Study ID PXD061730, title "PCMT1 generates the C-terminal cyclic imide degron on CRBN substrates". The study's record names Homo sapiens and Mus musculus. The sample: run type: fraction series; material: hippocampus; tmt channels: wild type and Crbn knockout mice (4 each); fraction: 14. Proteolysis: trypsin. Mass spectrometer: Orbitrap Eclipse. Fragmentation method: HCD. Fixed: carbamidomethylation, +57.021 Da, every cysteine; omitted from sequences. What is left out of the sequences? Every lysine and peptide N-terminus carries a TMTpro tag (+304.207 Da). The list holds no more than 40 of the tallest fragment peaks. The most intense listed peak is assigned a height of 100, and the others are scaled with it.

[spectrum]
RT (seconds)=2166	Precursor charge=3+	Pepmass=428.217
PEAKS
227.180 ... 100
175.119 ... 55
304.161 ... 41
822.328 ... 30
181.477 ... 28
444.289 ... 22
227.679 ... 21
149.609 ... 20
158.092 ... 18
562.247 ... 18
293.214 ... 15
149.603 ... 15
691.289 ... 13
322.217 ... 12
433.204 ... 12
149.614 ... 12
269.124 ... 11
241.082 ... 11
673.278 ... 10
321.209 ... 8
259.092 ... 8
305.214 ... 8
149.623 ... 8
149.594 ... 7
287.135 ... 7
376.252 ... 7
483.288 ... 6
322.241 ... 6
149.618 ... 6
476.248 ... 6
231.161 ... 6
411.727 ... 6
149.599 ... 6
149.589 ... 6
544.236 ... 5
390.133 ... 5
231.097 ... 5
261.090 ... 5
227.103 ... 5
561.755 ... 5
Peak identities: 175.119 y_1 | 304.161 y_2 | 433.204 y_3 | 562.247 y_4 | 691.289 y_5 | 822.328 y_6 | 231.161 b_1++ | 158.092 y_1-NH3 | 287.135 y_2-NH3 | 544.236 y_4-H2O | 673.278 y_5-H2O | 390.133 MEE internal | 305.214 whole tag
Sequence: RMEEEER
Certainty: near certain
Mods: only the fixed ones
Molecular formula: C45[13C]7H88N14[15N]2O19S
Theoretical neutral mass: 1281.6308 Da
Backbone bonds with an ion: 6 of 6
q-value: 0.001
Order not shown by the fragments: none